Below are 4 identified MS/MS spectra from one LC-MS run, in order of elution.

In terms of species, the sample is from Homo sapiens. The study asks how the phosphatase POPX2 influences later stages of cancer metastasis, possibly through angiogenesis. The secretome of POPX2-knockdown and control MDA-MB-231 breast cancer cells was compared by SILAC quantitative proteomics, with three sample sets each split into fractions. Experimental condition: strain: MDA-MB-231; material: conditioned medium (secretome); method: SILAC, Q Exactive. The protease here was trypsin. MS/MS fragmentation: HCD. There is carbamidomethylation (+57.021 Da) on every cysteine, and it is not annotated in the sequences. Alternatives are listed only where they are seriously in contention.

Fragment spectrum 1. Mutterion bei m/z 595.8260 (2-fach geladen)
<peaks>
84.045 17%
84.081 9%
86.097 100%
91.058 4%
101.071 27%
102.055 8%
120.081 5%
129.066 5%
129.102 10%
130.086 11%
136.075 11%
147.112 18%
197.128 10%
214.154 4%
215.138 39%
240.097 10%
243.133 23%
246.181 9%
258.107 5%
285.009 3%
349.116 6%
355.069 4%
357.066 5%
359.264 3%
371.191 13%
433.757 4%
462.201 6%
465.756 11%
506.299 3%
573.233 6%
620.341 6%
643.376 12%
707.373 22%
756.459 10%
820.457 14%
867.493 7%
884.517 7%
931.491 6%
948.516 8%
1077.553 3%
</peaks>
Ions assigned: y1 = 147.112 | y2 = 246.181 | y3 = 359.264 | y4 = 506.299 | y5 = 620.341 | y6 = 707.373 | y7 = 820.457 | y8 = 948.516 | y9 = 1077.553 | b2 = 243.133 | b3 = 371.191 | y1-18 = 129.102 | y1-17 = 130.086 | y6-64 = 643.376 | y7-64 = 756.459 | y8-64 = 884.517 | y8-17 = 931.491 | y8-18(2+) = 465.756 | a2 = 215.138 | int EQ-18 = 240.097 | int EQ = 258.107 | int SNM[Oxidation] = 349.116 | int LSNM[Oxidation] = 462.201 | imm. E-18 = 84.045 | imm. K-17 = 84.081 | imm. L/I = 86.097 | imm. Q = 101.071 | imm. E = 102.055
Hits:
1. IEQLSNM[Oxidation]IVK (99%)
Residues whose order the peaks leave open: none

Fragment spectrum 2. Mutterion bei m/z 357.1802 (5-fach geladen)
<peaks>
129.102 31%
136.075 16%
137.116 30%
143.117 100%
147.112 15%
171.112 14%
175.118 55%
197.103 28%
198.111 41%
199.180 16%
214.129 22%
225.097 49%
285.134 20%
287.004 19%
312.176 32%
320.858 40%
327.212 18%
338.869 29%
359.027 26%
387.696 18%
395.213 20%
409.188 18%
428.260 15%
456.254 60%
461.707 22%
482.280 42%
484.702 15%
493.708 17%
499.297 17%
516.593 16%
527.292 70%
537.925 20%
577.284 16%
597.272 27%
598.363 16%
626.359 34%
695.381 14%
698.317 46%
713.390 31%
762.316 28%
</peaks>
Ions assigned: y1 = 175.118 | y2 = 312.176 | y6 = 762.316 | y8(2+) = 493.708 | y14(3+) = 537.925 | b2 = 171.112 | b6 = 626.359 | y3-64 = 395.213 | y5-64 = 597.272 | y6-64 = 698.317 | y8-64(2+) = 461.707 | y8-18(2+) = 484.702 | a2 = 143.117 | a6 = 598.363 | int GRL = 327.212 | int GRLE = 456.254
Hits:
1. AVGRLEAVSHTSDM[Oxidation]HR (90%)
Residues whose order the peaks leave open: A1-V2, G3-E6, A7-V8, S9-H10, T11-M14

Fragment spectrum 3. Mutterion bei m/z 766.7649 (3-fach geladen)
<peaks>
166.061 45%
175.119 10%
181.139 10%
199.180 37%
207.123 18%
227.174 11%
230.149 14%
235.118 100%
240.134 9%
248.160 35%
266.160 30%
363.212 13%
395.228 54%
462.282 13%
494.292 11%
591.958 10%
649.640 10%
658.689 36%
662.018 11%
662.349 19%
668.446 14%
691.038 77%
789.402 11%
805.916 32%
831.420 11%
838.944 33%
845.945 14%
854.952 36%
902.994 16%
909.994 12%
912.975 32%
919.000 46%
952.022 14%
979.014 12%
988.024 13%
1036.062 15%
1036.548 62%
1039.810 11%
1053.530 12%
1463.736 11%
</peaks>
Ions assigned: y2 = 248.160 | y3 = 395.228 | y4 = 494.292 | y15(2+) = 854.952 | y16(2+) = 919.000 | y17(3+) = 658.689 | y18(2+) = 1036.062 | y18(3+) = 691.038 | b2 = 227.174 | b15(2+) = 845.945 | b17(2+) = 952.022 | y2-18 = 230.149 | y16-18(2+) = 909.994 | y17-17(2+) = 979.014 | a2 = 199.180 | int PHK = 363.212 | int PHKV = 462.282
Hits:
1. LLPHKVFEGNRPTNSIVFTK isolated at M+1 (90%)
Residues whose order the peaks leave open: V6-S15, T19-K20

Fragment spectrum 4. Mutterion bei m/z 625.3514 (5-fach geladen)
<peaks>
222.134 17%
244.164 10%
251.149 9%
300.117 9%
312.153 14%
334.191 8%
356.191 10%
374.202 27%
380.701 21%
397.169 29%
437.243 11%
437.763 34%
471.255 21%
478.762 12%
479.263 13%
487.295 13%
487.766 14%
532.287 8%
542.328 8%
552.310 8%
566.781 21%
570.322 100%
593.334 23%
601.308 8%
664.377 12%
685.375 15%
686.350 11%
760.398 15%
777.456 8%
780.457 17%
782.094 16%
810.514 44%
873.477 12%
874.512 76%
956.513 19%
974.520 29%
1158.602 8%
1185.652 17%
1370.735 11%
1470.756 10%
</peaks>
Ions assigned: y5 = 664.377 | y5(3+) = 222.134 | y6 = 777.456 | y7 = 874.512 | y7(2+) = 437.763 | y8(2+) = 487.295 | y10 = 1185.652 | y10(2+) = 593.334 | y12(2+) = 685.375 | b4 = 374.202 | b5 = 471.255 | b6 = 570.322 | b7(2+) = 334.191 | b8 = 780.457 | y7-64 = 810.514 | b4-18 = 356.191 | b6-18 = 552.310 | a6 = 542.328 | int HL = 251.149 | int SPD = 300.117 | int PDV = 312.153 | int PSPD = 397.169 | int PPVTH = 532.287
Hits:
1. KASSPVPLPPVTHLDLTPSPDVPLTIM[Oxidation]KR (90%)
Residues whose order the peaks leave open: K1-S4, P9-T17, P18-S19, P20-D21, T25-R29